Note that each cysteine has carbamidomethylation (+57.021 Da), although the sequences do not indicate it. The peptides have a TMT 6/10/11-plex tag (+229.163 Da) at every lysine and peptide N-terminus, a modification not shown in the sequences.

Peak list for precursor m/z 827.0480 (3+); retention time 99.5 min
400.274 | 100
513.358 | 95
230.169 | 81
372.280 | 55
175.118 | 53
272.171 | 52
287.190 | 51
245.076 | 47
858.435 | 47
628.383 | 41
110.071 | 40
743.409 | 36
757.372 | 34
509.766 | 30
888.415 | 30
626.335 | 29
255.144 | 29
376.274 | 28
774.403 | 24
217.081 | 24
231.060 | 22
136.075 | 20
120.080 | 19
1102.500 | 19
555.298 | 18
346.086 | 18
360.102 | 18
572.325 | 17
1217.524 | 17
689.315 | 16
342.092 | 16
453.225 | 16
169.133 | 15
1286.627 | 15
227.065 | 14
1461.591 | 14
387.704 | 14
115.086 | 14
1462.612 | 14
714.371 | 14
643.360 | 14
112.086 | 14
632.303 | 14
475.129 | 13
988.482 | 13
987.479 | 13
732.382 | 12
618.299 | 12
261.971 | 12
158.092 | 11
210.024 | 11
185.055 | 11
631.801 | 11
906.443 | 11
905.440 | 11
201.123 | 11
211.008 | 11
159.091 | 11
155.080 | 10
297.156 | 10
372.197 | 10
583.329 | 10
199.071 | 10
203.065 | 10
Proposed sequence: GIIN(+0.98)DDEDDEDLMMASGRPR
Estimated confidence: secure
Alternatives: none found
Molecular formula: C97[13C]4H164N27[15N]O40S2 | Precursor error: +0.6 ppm | Protein match: WD repeat and HMG-box DNA-binding protein 1 (WDHD1, O75717) | Residues: 352-371
Ion assignments: 175.118 [y1]; 272.171 [y2]; 572.325 [y5]; 643.360 [y6]; 774.403 [y7]; 387.704 [y7(2+)]; 905.440 [y8]; 453.225 [y8(2+)]; 509.766 [y9(2+)]; 631.801 [y11(2+)]; 689.315 [y12(2+)]; 287.190 [b1]; 400.274 [b2]; 513.358 [b3]; 628.383 [b4]; 743.409 [b5]; 858.435 [b6]; 987.479 [b7]; 1102.500 [b8]; 1217.524 [b9]; 1461.591 [b11]; 158.092 [y1-17]; 255.144 [y2-17]; 555.298 [y5-17]; 626.335 [y6-17]; 757.372 [y7-17]; 888.415 [y8-17]; 372.280 [a2]; 203.065 [N(+0.98)D-28 internal]; 217.081 [DE-28 internal]; 227.065 [DE-18 internal]; 231.060 [N(+0.98)D internal]; 245.076 [DE internal]; 342.092 [DDE-18 internal]; 346.086 [N(+0.98)DD internal]; 360.102 [DDE internal]; 372.197 [ASGR internal]; 475.129 [N(+0.98)DDE internal]; 112.086 [immonium R-17]; 230.169 [tag ion]; 632.303 [y11(2+) isotope]; 906.443 [y8 isotope]; 988.482 [b7 isotope]

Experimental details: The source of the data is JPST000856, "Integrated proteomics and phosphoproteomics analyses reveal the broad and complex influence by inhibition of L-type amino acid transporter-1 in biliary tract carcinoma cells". Species of origin: Homo sapiens. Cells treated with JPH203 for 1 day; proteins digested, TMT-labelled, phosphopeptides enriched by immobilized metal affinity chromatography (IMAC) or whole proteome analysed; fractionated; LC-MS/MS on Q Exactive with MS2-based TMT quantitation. Conditions of this sample: strain: HuCCT1; material: biliary tract cancer cells; extract: whole proteome. The digestion used trypsin. Mass spectrometer: Q Exactive.